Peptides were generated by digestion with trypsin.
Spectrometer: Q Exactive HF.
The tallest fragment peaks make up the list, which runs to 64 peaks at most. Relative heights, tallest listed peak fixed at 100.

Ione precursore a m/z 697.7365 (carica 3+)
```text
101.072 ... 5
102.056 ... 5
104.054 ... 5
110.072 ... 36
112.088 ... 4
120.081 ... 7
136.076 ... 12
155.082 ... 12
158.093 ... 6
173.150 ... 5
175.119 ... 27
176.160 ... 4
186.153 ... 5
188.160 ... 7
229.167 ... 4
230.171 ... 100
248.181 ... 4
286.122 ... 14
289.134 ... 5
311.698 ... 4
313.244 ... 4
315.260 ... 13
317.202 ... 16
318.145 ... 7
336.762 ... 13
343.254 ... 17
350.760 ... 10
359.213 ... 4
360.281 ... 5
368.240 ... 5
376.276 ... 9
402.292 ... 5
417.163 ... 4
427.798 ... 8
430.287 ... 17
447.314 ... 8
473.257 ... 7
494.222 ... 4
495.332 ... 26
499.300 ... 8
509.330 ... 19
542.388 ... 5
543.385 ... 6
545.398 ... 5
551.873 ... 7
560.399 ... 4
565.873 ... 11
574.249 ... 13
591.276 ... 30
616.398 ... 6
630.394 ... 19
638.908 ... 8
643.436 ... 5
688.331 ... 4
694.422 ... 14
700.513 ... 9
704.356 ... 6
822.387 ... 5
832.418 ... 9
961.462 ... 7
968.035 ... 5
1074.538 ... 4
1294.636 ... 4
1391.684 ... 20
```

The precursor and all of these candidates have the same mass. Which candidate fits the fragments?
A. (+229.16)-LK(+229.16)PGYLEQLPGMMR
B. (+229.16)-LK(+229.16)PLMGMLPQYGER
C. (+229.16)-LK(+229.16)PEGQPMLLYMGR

A - (+229.16)-LK(+229.16)PGYLEQLPGMMR.

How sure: confident, 99%
Identified fragments:
- y1, 175.119
- y4, 494.222
- y5, 591.276
- y6, 704.356
- y7, 832.418
- y8, 961.462
- y9, 1074.538
- y11, 1294.636
- y12, 1391.684
- b1, 343.254
- b2, 700.513
- b2²⁺, 350.760
- b4²⁺, 427.798
- b5²⁺, 509.330
- b6²⁺, 565.873
- b7²⁺, 630.394
- b8²⁺, 694.422
- y1-NH3, 158.093
- y2-NH3, 289.134
- y5-NH3, 574.249
- a1, 315.260
- PGM internal, 286.122
- PGY internal, 318.145
- PGMM internal, 417.163
- PGYLEQ internal, 688.331
- imm(Q), 101.072
- imm(E), 102.056
- imm(M), 104.054
- imm(R-NH3), 112.088
- imm(Y), 136.076
- intact tag, 230.171